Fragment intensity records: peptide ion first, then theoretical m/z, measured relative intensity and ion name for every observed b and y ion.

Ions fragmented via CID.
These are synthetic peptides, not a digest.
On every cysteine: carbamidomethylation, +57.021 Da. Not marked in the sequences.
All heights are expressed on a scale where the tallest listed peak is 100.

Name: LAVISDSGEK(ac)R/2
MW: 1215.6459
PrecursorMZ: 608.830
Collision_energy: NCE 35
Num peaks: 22
185.1284 9 b_2
284.1969 34 b_3
345.2245 10 y_2
367.1774 1 y_6(2+)
397.2809 16 b_4
467.2354 22 y_8(2+)
474.2671 4 y_3
484.3130 18 b_5
516.7697 50 y_9(2+)
521.7744 1 b_10(2+)
531.2885 16 y_4
552.2882 9 y_10(2+)
599.3399 72 b_6
618.3206 26 y_5
686.3719 8 b_7
733.3475 58 y_6
743.3934 1 b_8
820.3795 100 y_7
872.4360 6 b_9
933.4636 55 y_8
1032.5320 8 y_9
1042.5415 7 b_10

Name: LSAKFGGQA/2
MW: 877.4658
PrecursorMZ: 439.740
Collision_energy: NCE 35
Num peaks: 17
201.1234 45 b_2
218.1135 3 y_2
272.1605 2 b_3
275.1350 2 y_3
332.1565 3 y_4
339.6821 10 y_7(2+)
383.1981 2 y_8(2+)
395.2163 98 b_8(2+)
400.2554 9 b_4
479.2249 16 y_5
547.3239 6 b_5
604.3453 6 b_6
607.3198 18 y_6
661.3668 16 b_7
678.3569 100 y_7
765.3890 31 y_8
789.4254 4 b_8

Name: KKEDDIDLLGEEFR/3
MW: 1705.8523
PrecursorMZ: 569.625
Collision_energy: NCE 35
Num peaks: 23
322.1874 6 y_2
365.1925 2 b_6(2+)
375.6927 6 y_6(2+)
422.7060 10 b_7(2+)
432.2347 3 y_7(2+)
451.2299 8 y_3
479.2480 34 b_8(2+)
501.2667 2 b_4
535.7900 75 b_9(2+)
546.2902 1 y_9(2+)
580.2725 11 y_4
616.2937 2 b_5
628.8221 7 b_11(2+)
637.2940 100 y_5
693.3434 8 b_12(2+)
729.3777 6 b_6
750.3781 21 y_6
766.8776 3 b_13(2+)
789.8859 1 y_13(2+)
844.4047 8 b_7
863.4622 3 y_7
957.4888 14 b_8
978.4891 2 y_8

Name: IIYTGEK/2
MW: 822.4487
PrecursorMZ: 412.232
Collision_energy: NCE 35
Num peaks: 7
227.1754 26 b_2
333.1768 1 y_3
390.2387 2 b_3
434.2245 3 y_4
491.2864 1 b_4
597.2878 100 y_5
710.3719 6 y_6

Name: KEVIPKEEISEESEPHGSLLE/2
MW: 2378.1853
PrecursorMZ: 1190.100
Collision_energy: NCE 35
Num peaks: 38
470.2973 19 b_4
518.2820 2 y_5
567.3501 1 b_5
577.3268 2 b_10(2+)
655.3409 4 y_6
695.4450 3 b_6
752.3937 54 y_7
814.4067 1 b_14(2+)
824.4876 4 b_7
881.4363 4 y_8
906.9285 2 y_16(2+)
931.4625 18 b_16(2+)
953.5302 9 b_8
955.4549 23 y_17(2+)
959.9733 9 b_17(2+)
968.4683 18 y_9
1003.4893 13 b_18(2+)
1011.9969 9 y_18(2+)
1060.0314 38 b_19(2+)
1061.5311 10 y_19(2+)
1066.6143 22 b_9
1097.5110 16 y_10
1116.5734 100 b_20(2+)
1126.0525 14 y_20(2+)
1153.6464 8 b_10
1226.5536 7 y_11
1282.6890 14 b_11
1313.5856 28 y_12
1411.7314 17 b_12
1426.6697 12 y_13
1498.7635 8 b_13
1555.7123 10 y_14
1627.8062 71 b_14
1684.7548 9 y_15
1724.8589 2 b_15
1812.8497 3 y_16
1861.9178 4 b_16
1909.9026 80 y_17